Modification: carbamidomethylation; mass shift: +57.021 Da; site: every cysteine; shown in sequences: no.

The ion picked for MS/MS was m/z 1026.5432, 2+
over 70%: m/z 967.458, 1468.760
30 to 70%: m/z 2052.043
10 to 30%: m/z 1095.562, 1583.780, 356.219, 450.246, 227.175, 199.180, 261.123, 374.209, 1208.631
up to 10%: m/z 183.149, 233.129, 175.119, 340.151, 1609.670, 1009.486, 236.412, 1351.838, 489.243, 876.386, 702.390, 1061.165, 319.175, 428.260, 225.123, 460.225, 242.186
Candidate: LLEIDPYLKPYAADFQR - high, 99%
Modified residues: none
Chemical formula: C97H146N22O27
Backbone bonds with an ion: 9 of 16
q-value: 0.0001
Precursor neutral mass: 2051.072 Da
Residues the ladder does not order: P6-Y7, P10-D14, F15-Q16
Assignments: 967.458 y8, 1468.760 y12, 1095.562 y9, 1583.780 y13, 356.219 b3, 450.246 y3, 227.175 b2, 199.180 a2, 261.123 internal-PY, 374.209 internal-PYL, 1208.631 y10, 233.129 internal-PY-CO, 175.119 y1, 242.186 internal-LK

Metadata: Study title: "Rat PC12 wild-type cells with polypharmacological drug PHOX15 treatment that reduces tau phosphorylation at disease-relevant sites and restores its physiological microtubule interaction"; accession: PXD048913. The sample was obtained from Rattus norvegicus. Proteins were cut into peptides with trypsin. MS/MS acquired on Q Exactive.